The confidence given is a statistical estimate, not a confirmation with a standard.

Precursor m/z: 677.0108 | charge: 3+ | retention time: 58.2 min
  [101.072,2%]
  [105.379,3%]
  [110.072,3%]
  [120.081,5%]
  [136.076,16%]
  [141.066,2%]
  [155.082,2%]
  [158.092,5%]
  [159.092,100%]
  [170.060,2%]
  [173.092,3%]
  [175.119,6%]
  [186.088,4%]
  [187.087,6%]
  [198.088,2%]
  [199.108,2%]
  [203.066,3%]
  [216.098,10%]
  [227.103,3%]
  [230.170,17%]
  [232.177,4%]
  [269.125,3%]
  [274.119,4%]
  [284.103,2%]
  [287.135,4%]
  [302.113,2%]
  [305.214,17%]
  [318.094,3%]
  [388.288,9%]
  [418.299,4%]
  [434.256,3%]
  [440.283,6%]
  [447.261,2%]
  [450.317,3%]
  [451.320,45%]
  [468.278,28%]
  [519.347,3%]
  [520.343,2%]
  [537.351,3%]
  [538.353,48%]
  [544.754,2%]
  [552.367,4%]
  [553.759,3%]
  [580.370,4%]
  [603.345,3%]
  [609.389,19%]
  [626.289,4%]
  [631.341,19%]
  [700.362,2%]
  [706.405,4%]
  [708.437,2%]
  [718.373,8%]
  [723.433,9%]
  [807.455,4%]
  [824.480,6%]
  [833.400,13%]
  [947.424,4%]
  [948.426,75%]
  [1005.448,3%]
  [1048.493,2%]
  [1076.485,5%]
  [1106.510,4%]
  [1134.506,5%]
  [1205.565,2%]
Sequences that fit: {"(tmtpro)-YYSDDWATNASK(tmtpro)": "firm, 99%"}
Calculated monoisotopic mass: 2028.0086 Da
Mass error: +1.0 ppm
Explained intensity: 80%
Bonds covered: 11 of 11
Protein match: Coatomer subunit zeta-3 (At4g08520, Q8H1F4)
Explained peaks: 159.092 is W immonium, 948.426 is b5, 538.353 is y2, 451.320 is y1, 468.278 is b1, 631.341 is b2, 609.389 is y3, 305.214 is intact tag, 136.076 is Y immonium, 833.400 is b4, 216.098 is internal TN, 723.433 is y4, 718.373 is b3, 440.283 is a1, 824.480 is y5, 1134.506 is b6, 158.092 is internal NA-CO, 287.135 is internal ATN, 807.455 is y5-NH3, 706.405 is y4-NH3, 1106.510 is a6, 186.088 is internal NA, 274.119 is internal DW-CO, 318.094 is internal SDD, 173.092 is internal AT, 603.345 is a2, 269.125 is internal ATN-H2O, 203.066 is internal SD, 302.113 is internal DW, 155.082 is internal AT-H2O, 700.362 is b3-H2O, 520.343 is y2-H2O, 198.088 is internal TN-H2O

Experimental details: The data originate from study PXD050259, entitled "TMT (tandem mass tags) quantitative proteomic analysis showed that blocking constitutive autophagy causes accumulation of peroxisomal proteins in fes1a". organism=Arabidopsis thaliana. Sample conditions: material: seedlings; medium: MS solid medium. Digestion protease: trypsin. Note that the data were acquired on Q Exactive HF with HCD fragmentation.